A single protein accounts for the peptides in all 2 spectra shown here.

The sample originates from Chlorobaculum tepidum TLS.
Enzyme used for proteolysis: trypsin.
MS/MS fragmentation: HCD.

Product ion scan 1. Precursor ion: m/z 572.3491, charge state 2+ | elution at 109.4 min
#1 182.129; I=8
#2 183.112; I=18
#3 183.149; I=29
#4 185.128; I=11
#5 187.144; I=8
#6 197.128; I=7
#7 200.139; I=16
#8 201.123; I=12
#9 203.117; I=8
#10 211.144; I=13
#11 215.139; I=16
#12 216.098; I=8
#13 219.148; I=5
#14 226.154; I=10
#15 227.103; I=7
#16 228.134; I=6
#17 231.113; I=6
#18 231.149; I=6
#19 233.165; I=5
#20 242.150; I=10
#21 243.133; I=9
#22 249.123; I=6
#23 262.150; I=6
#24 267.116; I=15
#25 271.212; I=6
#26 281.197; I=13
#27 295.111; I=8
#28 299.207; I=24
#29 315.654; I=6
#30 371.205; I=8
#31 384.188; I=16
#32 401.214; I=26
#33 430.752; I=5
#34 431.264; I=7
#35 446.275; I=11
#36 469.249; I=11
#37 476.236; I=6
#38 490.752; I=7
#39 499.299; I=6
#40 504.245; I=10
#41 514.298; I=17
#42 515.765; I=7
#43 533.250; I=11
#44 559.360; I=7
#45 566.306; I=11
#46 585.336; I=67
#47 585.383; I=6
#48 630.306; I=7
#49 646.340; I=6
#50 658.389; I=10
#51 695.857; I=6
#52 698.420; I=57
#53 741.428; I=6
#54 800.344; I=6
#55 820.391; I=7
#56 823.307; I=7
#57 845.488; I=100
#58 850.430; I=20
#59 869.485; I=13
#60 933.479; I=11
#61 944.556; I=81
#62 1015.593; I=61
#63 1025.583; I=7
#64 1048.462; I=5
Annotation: y3 = 401.214 | y4 = 514.298 | y5 = 585.336 | y6 = 698.420 | y7 = 845.488 | y8 = 944.556 | y9 = 1015.593 | b2 = 200.139 | b3 = 299.207 | b4 = 446.275 | b5 = 559.360 | y3-NH3 = 384.188 | y9-H2O^2 = 499.299 | b2-H2O = 182.129 | b2-NH3 = 183.112 | b3-H2O = 281.197 | a3 = 271.212 | internal IP-CO = 183.149 | internal LA = 185.128 | internal IP = 211.144 | internal PE = 227.103 | internal AVFL = 431.264
Best candidate: KAVFLAIPER
ID confidence: 0.99

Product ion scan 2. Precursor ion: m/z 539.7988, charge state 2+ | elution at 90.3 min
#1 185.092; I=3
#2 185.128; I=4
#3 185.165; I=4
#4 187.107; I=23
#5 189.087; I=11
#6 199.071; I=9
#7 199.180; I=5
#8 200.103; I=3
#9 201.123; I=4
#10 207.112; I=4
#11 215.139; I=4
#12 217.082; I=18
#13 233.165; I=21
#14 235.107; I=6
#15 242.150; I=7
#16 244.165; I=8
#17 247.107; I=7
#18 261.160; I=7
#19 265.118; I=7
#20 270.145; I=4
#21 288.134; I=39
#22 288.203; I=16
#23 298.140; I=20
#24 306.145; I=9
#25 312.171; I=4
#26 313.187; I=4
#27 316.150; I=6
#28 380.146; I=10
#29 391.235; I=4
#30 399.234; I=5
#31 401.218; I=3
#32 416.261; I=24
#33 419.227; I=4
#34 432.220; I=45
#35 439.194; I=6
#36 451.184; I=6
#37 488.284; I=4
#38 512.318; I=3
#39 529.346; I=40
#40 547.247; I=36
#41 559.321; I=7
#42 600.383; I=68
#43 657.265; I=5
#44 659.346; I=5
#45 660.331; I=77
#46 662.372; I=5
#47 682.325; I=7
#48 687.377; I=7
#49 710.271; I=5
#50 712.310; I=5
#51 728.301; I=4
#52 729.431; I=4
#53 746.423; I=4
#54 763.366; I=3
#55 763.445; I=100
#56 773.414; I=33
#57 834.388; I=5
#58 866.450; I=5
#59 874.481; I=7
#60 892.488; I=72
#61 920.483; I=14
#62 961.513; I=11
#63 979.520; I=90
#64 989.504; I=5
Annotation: y2 = 288.203 | y3 = 416.261 | y4 = 529.346 | y5 = 600.383 | y6 = 763.445 | y7 = 892.488 | y8 = 979.520 | b2 = 187.107 | b3 = 316.150 | y3-NH3 = 399.234 | y4-NH3 = 512.318 | y6-NH3 = 746.423 | y7-H2O = 874.481 | y8-H2O = 961.513 | b3-H2O = 298.140 | internal AL = 185.128 | internal SE-CO = 189.087 | internal SE-H2O = 199.071 | internal YA-CO = 207.112 | internal SE = 217.082 | internal YA = 235.107 | internal LQ = 242.150 | internal ALQ = 313.187 | internal SEY = 380.146 | internal SEYA = 451.184
Best candidate: VSEYALQLR
ID confidence: 0.99

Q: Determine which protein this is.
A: Small ribosomal subunit protein uS4 (rpsD, P59129).

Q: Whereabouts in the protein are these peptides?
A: VSEYALQLR (45-53), KAVFLAIPER (176-185).

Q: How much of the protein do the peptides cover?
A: They cover 19 of 203 residues (9%).